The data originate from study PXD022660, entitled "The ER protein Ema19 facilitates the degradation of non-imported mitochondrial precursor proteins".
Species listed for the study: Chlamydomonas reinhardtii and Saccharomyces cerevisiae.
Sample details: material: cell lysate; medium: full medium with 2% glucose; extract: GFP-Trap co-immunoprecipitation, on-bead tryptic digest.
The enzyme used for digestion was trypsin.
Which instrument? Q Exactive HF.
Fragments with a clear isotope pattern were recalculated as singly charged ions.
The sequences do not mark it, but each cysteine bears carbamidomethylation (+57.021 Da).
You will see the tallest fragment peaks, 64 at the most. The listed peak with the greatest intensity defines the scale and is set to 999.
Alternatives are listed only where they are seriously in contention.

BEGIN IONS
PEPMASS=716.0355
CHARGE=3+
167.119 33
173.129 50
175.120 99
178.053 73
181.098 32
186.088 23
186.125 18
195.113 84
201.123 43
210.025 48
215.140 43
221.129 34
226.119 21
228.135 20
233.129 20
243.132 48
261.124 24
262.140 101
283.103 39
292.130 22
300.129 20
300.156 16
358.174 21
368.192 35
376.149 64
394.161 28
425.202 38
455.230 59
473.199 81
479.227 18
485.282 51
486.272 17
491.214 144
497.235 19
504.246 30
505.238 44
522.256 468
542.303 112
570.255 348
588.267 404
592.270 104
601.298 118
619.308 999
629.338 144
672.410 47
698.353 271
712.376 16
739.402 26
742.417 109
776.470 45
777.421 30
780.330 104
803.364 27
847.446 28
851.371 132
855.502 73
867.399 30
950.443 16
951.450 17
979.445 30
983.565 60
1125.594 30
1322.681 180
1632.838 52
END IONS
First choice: QGNITFSDDGKQLLSPVGNR, probability 90%
Modified residues: none | Formula: C91H148N28O32 | Theoretical neutral mass: 2145.0814 Da | Explained intensity: 13% | Cleavages seen: 9 of 19 | From protein: Periodic tryptophan protein 2 (PWP2, P25635) | Protein's organism: Saccharomyces cerevisiae | Residues whose order the peaks leave open: Q1-G2, I4-T5, F6-K11, P16-N19
Labelled peaks: 175.120 = y1 | 542.303 = y5 | 629.338 = y6 | 742.417 = y7 | 855.502 = y8 | 983.565 = y9 | 1632.838 = y15 | 186.088 = b2 | 300.129 = b3 | 283.103 = b3-NH3 | 497.235 = b5-NH3